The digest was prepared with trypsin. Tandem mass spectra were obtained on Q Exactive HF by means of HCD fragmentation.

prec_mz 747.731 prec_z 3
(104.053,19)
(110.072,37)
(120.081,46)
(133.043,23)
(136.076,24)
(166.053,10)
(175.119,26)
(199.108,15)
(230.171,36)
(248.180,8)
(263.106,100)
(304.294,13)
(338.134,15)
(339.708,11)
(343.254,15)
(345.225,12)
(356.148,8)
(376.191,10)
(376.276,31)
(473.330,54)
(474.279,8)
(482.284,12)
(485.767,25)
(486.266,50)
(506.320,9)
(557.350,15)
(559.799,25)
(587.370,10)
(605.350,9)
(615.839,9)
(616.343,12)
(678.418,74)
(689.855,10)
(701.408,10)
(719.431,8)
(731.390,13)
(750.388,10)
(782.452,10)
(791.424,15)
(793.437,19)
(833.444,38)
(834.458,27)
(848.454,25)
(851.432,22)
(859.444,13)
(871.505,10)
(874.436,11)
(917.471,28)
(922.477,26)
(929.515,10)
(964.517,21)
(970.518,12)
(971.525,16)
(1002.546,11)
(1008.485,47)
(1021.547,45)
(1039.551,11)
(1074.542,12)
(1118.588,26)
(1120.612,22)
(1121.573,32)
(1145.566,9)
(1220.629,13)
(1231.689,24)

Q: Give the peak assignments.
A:
- y1 +R, 175.119
- y3 +GI, 345.225
- y4 +H, 482.284
- y6^2 +PV, 339.708
- y7 +D, 793.437
- y8 +E, 922.477
- y9 +V, 1021.547
- y10 +V, 1120.612
- b4, 791.424
- b5 +G, 848.454
- b6 +C[Carbamidomethyl], 1008.485
- b7 +L, 1121.573
- b8 +V, 1220.629
- int FDI, 376.191
- Imm-H, 110.072
- Imm-F, 120.081
- Imm-C(cam), 133.043
- tag ion, 230.171

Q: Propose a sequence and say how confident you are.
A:
* [TMT6plex]-WFDIGC[Carbamidomethyl]LVVEDPVHGIR, 99%

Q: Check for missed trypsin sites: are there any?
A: None present.

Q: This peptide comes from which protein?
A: Protein PRRC1 (Prrc1, Q3T1I4), residues 341 to 357.